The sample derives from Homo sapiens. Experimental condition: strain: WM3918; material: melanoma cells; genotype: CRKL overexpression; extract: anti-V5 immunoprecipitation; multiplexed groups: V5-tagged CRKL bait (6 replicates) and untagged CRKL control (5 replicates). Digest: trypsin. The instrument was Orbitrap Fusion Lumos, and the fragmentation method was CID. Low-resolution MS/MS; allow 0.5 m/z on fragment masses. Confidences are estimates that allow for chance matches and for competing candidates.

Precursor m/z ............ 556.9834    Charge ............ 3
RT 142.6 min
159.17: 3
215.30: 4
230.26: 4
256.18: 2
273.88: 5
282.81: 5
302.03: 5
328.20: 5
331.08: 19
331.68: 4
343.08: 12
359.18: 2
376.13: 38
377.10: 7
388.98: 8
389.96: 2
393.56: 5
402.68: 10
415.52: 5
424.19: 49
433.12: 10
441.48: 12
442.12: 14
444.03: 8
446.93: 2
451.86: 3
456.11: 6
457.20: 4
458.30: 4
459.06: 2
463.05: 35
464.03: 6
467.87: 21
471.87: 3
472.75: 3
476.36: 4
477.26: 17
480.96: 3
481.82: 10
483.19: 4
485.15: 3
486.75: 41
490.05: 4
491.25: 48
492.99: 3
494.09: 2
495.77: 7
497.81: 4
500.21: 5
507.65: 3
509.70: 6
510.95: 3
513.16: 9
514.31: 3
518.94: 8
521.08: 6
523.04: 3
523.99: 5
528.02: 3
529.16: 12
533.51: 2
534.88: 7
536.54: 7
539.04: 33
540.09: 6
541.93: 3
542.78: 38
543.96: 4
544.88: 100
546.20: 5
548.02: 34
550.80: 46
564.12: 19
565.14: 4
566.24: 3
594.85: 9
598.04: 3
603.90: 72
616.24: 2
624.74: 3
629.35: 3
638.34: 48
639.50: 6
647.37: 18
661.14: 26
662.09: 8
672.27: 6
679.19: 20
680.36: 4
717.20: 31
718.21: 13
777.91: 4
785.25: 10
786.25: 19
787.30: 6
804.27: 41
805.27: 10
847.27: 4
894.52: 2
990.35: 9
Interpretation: (+229.16)-FIGGLSWDTSK(+229.16) [99%]
Modified residues: a TMT 6/10/11-plex tag on the N-terminus and a TMT 6/10/11-plex tag on K11
Chemical formula: C72[13C]8H123N15[15N]2O21
Precursor error: -0.3 ppm
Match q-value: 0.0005
Protein: Heterogeneous nuclear ribonucleoprotein D-like (HNRNPDL, O14979)
Protein's organism: Homo sapiens
Neutral mass: 1667.928 Da
Stretches of unproven order: F1-I2, G3-L5
Annotated peaks: 376.13 y1; 402.68 b6++; 433.12 y5++; 463.05 y2; 464.03 y2 M+1; 486.75 b7-H2O++; 490.05 b2; 529.16 b3-H2O; 550.80 prec-H2O+++; 564.12 y3; 565.14 y3 M+1; 594.85 b9-H2O++; 603.90 b9++; 647.37 b10++; 661.14 y4-H2O; 662.09 y4-H2O M+1; 679.19 y4; 680.36 y4 M+1; 717.20 b5; 718.21 b5 M+1; 786.25 b6-H2O; 787.30 b6-H2O M+1; 804.27 b6; 805.27 b6 M+1; 990.35 b7